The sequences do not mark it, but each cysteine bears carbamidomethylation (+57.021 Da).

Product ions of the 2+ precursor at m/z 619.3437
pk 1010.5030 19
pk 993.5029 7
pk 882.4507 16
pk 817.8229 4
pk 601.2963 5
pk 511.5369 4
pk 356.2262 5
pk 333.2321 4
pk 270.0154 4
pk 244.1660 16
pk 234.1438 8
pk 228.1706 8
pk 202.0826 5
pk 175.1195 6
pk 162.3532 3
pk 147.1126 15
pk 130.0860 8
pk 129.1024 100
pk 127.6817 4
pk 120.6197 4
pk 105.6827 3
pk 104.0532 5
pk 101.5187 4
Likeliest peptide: VKQSTEFAISK - 0.90
Calculated monoisotopic mass: 1236.6714 Da
Mass error: +1.2 ppm
Explained intensity: 72%
Backbone bonds with an ion: 4 of 10
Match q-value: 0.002
Taxon: Homo sapiens
Observed mass: 1236.673 Da
Order not fixed by the main ion series: V1-K2, S4-I9
Interpreted peaks:
pk 1010.5030 19 = y9
pk 993.5029 7 = y9-17
pk 882.4507 16 = y8
pk 817.8229 4 = n/a
pk 601.2963 5 = n/a
pk 511.5369 4 = n/a
pk 356.2262 5 = b3
pk 333.2321 4 = n/a
pk 270.0154 4 = n/a
pk 244.1660 16 = n/a
pk 234.1438 8 = y2
pk 228.1706 8 = b2
pk 202.0826 5 = n/a
pk 175.1195 6 = n/a
pk 162.3532 3 = n/a
pk 147.1126 15 = y1
pk 130.0860 8 = y1-17
pk 129.1024 100 = y1-18
pk 127.6817 4 = n/a
pk 120.6197 4 = n/a
pk 105.6827 3 = n/a
pk 104.0532 5 = n/a
pk 101.5187 4 = n/a

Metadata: The material is from Homo sapiens. The sample: run type: fraction series; material: kidney cortex biopsy, pooled; fraction: gel slice 08. The protein sample was treated with trypsin for digestion. Tandem mass spectra were obtained on Q Exactive HF.